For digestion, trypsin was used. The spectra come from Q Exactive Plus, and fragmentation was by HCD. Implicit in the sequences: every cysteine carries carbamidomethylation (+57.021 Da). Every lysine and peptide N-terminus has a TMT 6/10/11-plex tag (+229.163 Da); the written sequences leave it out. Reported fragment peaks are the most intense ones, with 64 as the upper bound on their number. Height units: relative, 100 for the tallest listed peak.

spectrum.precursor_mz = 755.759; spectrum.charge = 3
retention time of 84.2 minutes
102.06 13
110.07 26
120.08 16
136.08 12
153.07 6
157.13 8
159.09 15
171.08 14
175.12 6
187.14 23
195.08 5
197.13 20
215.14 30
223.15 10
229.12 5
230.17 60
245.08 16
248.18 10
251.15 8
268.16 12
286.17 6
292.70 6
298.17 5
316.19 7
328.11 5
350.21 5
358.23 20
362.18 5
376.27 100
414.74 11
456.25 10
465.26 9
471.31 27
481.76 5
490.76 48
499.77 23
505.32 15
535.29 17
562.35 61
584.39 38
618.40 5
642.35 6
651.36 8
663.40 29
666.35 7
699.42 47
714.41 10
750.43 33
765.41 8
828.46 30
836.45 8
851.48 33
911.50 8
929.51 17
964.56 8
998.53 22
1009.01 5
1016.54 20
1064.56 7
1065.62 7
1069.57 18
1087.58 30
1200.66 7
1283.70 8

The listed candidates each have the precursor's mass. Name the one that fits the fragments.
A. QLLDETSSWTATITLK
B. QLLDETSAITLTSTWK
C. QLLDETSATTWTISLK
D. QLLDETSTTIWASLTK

B

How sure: almost certain, 99%
Labelled peaks:
y(1) +K: 376.27
y(2) +W: 562.35
y(3) +T: 663.40
y(4) +S: 750.43
y(5) +T: 851.48
y(6) +L: 964.56
b(1) +Q: 358.23
b(2) +L: 471.31
b(3) +L: 584.39
b(4) +D: 699.42
b(5) +E: 828.46
b(6) +T: 929.51
b(7) +S: 1016.54
b(8) +A: 1087.58
b(9) +I: 1200.66
b(6)-H2O: 911.50
b(7)-H2O: 998.53
b(8)-H2O: 1069.57
b(10)-H2O: 1283.70
int. IT-CO: 187.14
int. IT-H2O: 197.13
int. IT: 215.14
int. LD: 229.12
int. DE: 245.08
int. AIT-H2O: 268.16
int. AIT: 286.17
int. TLT-H2O: 298.17
int. TLT: 316.19
imm E: 102.06
imm W: 159.09
tag ion: 230.17